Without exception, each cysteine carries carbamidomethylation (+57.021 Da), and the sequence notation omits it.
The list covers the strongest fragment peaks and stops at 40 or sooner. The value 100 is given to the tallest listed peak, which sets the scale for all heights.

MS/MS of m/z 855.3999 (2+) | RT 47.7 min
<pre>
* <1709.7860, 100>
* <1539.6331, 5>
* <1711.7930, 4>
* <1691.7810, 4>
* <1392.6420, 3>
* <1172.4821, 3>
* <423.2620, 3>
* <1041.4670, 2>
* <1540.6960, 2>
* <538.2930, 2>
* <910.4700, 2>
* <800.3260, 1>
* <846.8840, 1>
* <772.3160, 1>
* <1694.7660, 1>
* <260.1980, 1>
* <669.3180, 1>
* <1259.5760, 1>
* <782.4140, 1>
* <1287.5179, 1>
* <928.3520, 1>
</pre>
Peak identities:
260.20	y2
423.26	y3
538.29	y4
669.32	y5
782.41	y6
910.47	y7
800.33	b7
1041.47	b9
1287.52	b11
1259.58	y10-18
846.88	precursor-17(2+)
1709.79	precursor
Potential peptides:
1) GLFDDDHQLMDYLK 0.90
Calculated monoisotopic mass: 1708.7767 Da | Mass error: +5.0 ppm | Matched intensity: 82% | Bond coverage: 6 of 13 | Protein's organism: Flavobacterium johnsoniae | Measured neutral mass: 1708.785 Da | Stretches of unproven order: G1-H7, L13-K14

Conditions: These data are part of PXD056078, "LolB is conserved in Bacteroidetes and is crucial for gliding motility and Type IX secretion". Origin (species): Flavobacterium johnsoniae. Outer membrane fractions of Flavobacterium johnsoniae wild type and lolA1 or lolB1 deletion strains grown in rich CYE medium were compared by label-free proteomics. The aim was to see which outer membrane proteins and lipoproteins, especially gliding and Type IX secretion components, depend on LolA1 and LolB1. Proteolytic enzyme: trypsin. Recorded on timsTOF Pro.